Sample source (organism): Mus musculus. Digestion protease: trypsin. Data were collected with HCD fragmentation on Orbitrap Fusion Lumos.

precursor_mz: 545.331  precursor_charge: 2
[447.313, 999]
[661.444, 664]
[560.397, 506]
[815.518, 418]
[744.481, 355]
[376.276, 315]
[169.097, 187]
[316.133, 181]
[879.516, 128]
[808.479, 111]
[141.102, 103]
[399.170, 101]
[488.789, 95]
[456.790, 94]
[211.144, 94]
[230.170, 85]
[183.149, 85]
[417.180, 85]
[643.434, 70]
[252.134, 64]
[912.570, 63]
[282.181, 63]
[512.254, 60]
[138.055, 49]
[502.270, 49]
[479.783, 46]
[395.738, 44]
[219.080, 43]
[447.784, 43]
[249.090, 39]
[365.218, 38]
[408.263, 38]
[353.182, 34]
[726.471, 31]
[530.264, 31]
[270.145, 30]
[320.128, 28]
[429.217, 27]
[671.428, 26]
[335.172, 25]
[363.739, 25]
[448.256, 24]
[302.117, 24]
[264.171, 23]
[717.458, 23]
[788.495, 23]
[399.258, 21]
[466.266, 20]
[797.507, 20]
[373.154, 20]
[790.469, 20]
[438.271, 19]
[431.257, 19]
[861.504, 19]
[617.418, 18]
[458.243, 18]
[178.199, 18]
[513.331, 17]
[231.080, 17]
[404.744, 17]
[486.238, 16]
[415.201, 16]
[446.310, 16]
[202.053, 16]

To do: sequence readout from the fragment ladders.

The precursor sits at m/z 545.331 with charge 2+, so the neutral mass is 1088.647 Da.

The y series goes from the C-terminus, and its starting value is water plus a proton (19.018):
y1 376.276: +357.258 = K(+229.16)
y2 447.313: +71.037 = A
y3 560.397: +113.084 = L/I
y4 661.444: +101.047 = T
y5 808.479: +147.035 = M(+15.99)
y6 879.516: +71.037 = A
From the last y ion to the whole peptide (MH+): 210.14 = tentatively L/I + P, order unknown

b ions in order from the N-terminus, measured from a proton (1.007):
b2 211.144: +210.137 = tentatively L/I + P, order unknown
b3 282.181: +71.037 = A
b4 429.217: +147.036 = M(+15.99)
b5 530.264: +101.047 = T
End of the b ladder to MH+ - H2O: 541.38 = a gap of unknown composition

Reading, N- to C-terminus: [gap 210.137]AM[Oxidation]TLAK[TMT6plex] (unresolved stretches are given as masses). Mass does not tell L from I, so L stands for either.

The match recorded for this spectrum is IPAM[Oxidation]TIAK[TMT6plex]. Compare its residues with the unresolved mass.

Gap 210.137 -> IP (210.137)
Its calculated mass is 1088.647 Da, and the precursor gives 1088.647.

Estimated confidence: 99%
Marked peaks: 141.102 int(PA-28), 169.097 int(PA), 183.149 a2, 211.144 b2, 219.080 int(AM[Oxidation]), 230.170 cleaved tag, 231.080 int(M[Oxidation]T-18), 249.090 int(M[Oxidation]T), 264.171 b3-18, 282.181 b3, 302.117 int(AM[Oxidation]T-18), 316.133 int(PAM[Oxidation]), 320.128 int(AM[Oxidation]T), 365.218 b4-64, 376.276 y1, 395.738 y5-18^2, 404.744 y5^2, 417.180 int(PAM[Oxidation]T), 429.217 b4, 431.257 y6-18^2, 447.313 y2, 456.790 y7-64^2, 466.266 b5-64, 479.783 y7-18^2, 488.789 y7^2, 502.270 a5, 512.254 b5-18, 513.331 prec-64^2, 530.264 b5, 560.397 y3, 643.434 y4-18, 661.444 y4, 744.481 y5-64, 790.469 y5-18, 808.479 y5, 815.518 y6-64, 861.504 y6-18, 879.516 y6, 912.570 y7-64